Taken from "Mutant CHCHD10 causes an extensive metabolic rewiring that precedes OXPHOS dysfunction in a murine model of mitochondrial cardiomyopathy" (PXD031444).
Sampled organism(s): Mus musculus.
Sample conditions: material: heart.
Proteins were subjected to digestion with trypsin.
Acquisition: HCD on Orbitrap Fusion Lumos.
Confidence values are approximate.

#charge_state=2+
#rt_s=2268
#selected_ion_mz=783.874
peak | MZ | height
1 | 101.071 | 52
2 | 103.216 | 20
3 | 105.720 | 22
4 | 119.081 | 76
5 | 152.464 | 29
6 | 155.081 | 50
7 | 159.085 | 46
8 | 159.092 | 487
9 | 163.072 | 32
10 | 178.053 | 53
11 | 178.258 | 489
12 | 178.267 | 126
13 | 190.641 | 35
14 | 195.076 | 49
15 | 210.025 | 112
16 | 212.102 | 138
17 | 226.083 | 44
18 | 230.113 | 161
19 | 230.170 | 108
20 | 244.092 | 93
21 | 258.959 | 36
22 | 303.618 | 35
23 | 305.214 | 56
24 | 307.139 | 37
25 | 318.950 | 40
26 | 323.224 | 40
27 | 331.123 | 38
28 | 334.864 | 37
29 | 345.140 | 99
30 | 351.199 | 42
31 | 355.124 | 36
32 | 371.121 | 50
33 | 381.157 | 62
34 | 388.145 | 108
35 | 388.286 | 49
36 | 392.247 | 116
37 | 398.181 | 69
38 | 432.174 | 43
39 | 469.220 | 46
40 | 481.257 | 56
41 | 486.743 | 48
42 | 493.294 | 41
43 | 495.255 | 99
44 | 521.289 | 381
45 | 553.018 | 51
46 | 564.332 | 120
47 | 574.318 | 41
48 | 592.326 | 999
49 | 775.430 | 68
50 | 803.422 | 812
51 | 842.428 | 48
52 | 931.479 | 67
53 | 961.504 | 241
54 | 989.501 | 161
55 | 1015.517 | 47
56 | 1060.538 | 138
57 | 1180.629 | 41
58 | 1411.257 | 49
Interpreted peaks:
mz,ion
163.072,y2
392.247,b1
521.289,b2
592.326,b3
803.422,b5
989.501,b6
1060.538,b7
388.145,y4-H2O
574.318,b3-H2O
493.294,a2
564.332,a3
775.430,a5
961.504,a6
212.102,internal PN
230.113,internal TQ
244.092,internal QD
331.123,internal QDS
345.140,internal TQD
398.181,internal PNW
432.174,internal TQDS
469.220,internal APNW
101.071,immonium Q
159.092,immonium W
305.214,cleaved tag
First choice: [+304.2071]-SEAPNWATQDSG
Probability: 0.99
Mods: a TMTpro tag on the N-terminus | Formula: C60[13C]7H100N16[15N]2O25 | Monoisotopic mass: 1565.7283 Da | Matched intensity: 67% | Bond coverage: 7 of 11 | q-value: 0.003 | Protein's organism: Mus musculus | Precursor neutral mass: 1565.733 Da | Residues whose order the peaks leave open: P4-N5, T8-D10, S11-G12